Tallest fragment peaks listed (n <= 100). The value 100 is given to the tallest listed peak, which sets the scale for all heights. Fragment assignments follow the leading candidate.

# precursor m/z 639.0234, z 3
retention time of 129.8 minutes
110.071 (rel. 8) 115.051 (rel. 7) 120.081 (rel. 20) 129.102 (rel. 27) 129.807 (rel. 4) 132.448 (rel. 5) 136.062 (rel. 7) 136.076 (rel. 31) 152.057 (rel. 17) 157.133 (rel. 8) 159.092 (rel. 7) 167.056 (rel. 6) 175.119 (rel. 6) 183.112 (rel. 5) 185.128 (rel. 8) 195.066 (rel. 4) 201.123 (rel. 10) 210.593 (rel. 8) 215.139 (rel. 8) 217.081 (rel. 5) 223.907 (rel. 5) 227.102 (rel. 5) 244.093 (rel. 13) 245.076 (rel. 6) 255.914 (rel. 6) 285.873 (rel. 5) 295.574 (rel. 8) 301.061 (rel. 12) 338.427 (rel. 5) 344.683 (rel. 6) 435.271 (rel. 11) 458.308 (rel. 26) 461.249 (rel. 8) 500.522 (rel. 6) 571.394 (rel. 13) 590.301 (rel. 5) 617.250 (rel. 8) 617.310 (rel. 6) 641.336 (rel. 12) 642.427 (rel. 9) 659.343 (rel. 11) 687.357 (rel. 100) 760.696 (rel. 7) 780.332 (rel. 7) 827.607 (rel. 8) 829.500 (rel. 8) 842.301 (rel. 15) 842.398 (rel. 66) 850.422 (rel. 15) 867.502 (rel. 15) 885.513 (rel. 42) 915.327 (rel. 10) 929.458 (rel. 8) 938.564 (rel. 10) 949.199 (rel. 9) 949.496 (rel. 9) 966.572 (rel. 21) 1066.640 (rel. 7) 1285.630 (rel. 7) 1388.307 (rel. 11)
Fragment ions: 175.119 (y1); 590.301 (y4); 687.357 (y5); 850.422 (y6); 949.496 (y7); 115.051 (b2); 244.093 (b3); 641.336 (b7); 867.502 (b9); 966.572 (b10); 136.076 (Imm-Y); 159.092 (Imm-W)
Proposed sequence: GGEALGRLLVVYPWTQR - secure, 99%
Mods: none
Calculated monoisotopic mass: 1914.0476 Da
Intensity explained: 32%
Precursor neutral mass: 1914.048 Da

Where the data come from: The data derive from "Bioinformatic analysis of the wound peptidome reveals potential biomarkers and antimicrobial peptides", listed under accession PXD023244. The sample derives from Homo sapiens. Take into account that no protease digestion was applied to these peptides.